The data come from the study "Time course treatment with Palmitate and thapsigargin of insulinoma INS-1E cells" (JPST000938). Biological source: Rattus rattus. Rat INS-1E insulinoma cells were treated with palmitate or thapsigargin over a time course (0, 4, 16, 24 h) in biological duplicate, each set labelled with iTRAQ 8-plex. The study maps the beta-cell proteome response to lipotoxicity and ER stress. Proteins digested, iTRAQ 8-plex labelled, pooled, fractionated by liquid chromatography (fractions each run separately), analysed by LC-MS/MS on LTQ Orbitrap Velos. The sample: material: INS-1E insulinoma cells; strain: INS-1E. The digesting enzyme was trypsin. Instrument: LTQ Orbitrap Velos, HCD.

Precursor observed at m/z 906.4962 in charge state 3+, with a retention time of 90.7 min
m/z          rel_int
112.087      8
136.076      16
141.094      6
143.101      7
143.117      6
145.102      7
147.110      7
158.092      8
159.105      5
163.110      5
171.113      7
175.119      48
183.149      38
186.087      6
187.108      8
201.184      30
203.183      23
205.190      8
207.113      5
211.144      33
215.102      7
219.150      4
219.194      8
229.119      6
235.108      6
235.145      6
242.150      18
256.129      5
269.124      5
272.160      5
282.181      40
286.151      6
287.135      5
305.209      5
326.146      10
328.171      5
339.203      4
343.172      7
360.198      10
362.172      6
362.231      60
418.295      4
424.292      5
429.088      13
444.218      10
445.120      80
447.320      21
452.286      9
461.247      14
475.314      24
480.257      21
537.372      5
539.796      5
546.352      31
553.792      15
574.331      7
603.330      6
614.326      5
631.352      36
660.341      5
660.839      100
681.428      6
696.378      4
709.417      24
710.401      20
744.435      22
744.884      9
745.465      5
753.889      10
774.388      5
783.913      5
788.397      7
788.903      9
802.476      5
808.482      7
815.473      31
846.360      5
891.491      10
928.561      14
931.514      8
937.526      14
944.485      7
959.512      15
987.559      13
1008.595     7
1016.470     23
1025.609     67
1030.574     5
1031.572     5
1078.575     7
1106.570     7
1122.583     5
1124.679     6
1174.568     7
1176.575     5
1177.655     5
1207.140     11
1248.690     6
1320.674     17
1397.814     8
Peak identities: y10 at 1025.61; b1 at 362.23; y1 at 175.12; int. PLA at 282.18; y6 at 631.35; b3 at 546.35; y8 at 815.47; b2 at 475.31; b4 at 709.42; y7 at 744.44; a2 at 447.32; int. AIG at 242.15; b9 at 1320.67; immonium Y at 136.08; b6 at 959.51; y9 at 928.56; y4 at 461.25; y4-NH3 at 444.22; y3 at 360.20; int. PLAIG at 452.29; a6 at 931.51; immonium R-NH3 at 112.09; y1-NH3 at 158.09; y14 at 1397.81; b7 at 1106.57; y3-NH3 at 343.17; a7 at 1078.58; y5 at 574.33; b5 at 808.48; int. FVD at 362.17; y2-NH3 at 286.15; a4 at 681.43; y11 at 1124.68; y6-NH3 at 614.33; intact tag at 305.21; int. TGQ at 287.14; int. GLT at 272.16; int. TGQ-H2O at 269.12
Peptide call: [+304.2054]-GIAYVEFVDVSSVPLAIGLTGQR plus a sodium ion in place of a proton (+21.982 Da), site not determined [strong, 90%]
From protein: RNA-binding protein 39 (Rbm39, Q5BJP4) | Protein positions: 195-217 | Precursor neutral mass: 2716.467 Da